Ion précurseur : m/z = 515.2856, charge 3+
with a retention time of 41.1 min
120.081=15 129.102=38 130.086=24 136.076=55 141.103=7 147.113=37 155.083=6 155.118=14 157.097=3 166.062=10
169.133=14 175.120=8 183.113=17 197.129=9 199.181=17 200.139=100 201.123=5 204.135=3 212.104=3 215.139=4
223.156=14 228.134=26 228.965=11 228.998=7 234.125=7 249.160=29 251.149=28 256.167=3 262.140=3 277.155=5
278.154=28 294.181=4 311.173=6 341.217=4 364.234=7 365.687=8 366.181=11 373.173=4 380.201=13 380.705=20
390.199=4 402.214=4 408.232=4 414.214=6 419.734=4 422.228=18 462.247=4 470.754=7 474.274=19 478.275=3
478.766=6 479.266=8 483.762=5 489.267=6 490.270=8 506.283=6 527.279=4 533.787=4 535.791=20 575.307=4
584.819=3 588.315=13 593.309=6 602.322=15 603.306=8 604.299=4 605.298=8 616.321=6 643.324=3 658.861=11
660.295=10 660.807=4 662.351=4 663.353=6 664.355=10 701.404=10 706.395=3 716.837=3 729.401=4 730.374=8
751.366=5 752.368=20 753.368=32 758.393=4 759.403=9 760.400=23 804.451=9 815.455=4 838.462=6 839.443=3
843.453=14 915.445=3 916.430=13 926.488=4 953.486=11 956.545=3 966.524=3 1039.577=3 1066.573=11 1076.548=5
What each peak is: 147.113 (y1); 278.154 (y2); 474.274 (y4); 588.315 (y5); 701.404 (y6); 838.462 (y7); 419.734 (y7^2); 953.486 (y8); 1066.573 (y9); 533.787 (y9^2); 602.322 (y10^2); 658.861 (y11^2); 228.134 (b2); 341.217 (b3); 478.275 (b4); 706.395 (b6); 843.453 (b7); 422.228 (b7^2); 956.545 (b8); 478.766 (b8^2); 535.791 (b9^2); 129.102 (y1-H2O); 130.086 (y1-NH3); 593.309 (y10-H2O^2); 527.279 (b9-NH3^2); 575.307 (b10-H2O^2); 200.139 (a2); 815.455 (a7); 311.173 (int NPV); 364.234 (int ILH); 366.181 (int HID); 462.247 (int HLNP)
Peptide matches:
#1 NILHIDHLNPVMK (0.99)
Modifications: none
Chemical formula: C69H114N20O18S
Share of listed intensity explained: 43%
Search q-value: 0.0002
Measured neutral mass: 1542.835 Da

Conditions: Recorded for this sample: organism: Metallosphaera javensis and Candidatus Micrarchaeota ARM-1; material: whole cells; treatment: co-culture with symbiont ARM-1. Digestion protease: trypsin. The instrument in this experiment was Orbitrap Exploris 480; ions were fragmented by HCD.